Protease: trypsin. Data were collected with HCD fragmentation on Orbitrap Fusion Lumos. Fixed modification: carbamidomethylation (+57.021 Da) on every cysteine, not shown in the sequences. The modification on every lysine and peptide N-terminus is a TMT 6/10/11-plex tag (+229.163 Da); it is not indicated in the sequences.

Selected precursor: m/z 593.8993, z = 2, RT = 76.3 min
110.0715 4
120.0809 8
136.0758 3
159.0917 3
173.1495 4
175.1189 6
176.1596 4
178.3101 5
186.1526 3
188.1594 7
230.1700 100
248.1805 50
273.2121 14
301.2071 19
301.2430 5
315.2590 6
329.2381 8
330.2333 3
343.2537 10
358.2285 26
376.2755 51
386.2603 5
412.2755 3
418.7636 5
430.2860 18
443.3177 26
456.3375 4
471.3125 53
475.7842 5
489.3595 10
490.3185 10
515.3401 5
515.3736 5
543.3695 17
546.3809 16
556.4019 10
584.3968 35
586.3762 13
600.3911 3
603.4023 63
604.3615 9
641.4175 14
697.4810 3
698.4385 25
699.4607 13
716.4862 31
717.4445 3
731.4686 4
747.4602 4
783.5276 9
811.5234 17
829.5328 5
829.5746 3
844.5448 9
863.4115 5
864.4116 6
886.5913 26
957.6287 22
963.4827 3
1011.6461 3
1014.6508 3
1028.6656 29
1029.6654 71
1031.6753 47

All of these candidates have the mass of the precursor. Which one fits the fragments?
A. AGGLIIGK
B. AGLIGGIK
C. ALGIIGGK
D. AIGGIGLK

Answer: B
Count the b and y ions that match: 9 for A, 14 for B, 10 for C and 11 for D.

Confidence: high, 99%
Peak annotations:
  376.2755 y1+
  489.3595 y2+
  546.3809 y3+
  603.4023 y4+
  716.4862 y5+
  829.5746 y6+
  886.5913 y7+
  301.2071 b1+
  358.2285 b2+
  471.3125 b3+
  584.3968 b4+
  641.4175 b5+
  698.4385 b6+
  811.5234 b7+
  586.3762 y4-NH3+
  699.4607 y5-NH3+
  273.2121 a1+
  330.2333 a2+
  443.3177 a3+
  556.4019 a4+
  783.5276 a7+
  230.1700 intact tag